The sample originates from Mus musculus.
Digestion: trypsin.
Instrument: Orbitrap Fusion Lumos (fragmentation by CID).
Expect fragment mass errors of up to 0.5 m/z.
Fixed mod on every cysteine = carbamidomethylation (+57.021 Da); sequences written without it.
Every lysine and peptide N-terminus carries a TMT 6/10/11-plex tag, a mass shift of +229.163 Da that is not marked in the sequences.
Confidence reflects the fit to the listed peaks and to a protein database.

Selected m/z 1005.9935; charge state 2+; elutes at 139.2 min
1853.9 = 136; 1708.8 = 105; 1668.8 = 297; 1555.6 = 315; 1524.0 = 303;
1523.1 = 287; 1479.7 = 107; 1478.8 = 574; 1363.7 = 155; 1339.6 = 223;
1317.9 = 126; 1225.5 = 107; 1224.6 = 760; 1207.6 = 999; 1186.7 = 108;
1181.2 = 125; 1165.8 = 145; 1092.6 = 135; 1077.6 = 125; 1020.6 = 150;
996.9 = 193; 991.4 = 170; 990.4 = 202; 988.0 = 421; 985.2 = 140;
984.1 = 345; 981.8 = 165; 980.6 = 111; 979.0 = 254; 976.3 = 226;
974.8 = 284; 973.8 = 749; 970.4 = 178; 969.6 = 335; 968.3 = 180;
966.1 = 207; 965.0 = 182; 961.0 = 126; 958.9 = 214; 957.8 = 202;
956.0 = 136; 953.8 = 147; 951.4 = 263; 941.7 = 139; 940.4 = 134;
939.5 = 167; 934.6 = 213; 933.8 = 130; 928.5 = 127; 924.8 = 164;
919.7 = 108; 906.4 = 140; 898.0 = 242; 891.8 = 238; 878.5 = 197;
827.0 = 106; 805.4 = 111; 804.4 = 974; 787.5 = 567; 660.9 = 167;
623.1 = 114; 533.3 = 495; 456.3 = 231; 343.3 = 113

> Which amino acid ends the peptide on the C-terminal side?
Arginine, symbol R.

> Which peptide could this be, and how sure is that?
{"IISEDFTGDGVDTEAGR": "99%"}

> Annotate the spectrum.
b9: 1207.6
y8: 804.4
y12: 1224.6
b12: 1478.8
b5: 787.5
y5: 533.3
y15: 1555.6
y16: 1668.8
b2: 456.3
y13: 1339.6
b6: 934.6
prec-H2O++: 996.9
b11: 1363.7
a6: 906.4
b8: 1092.6
y11: 1077.6
b1: 343.3
y8 M+1: 805.4
b12 M+1: 1479.7
y12 M+1: 1225.5
b14: 1708.8

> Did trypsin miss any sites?
None present.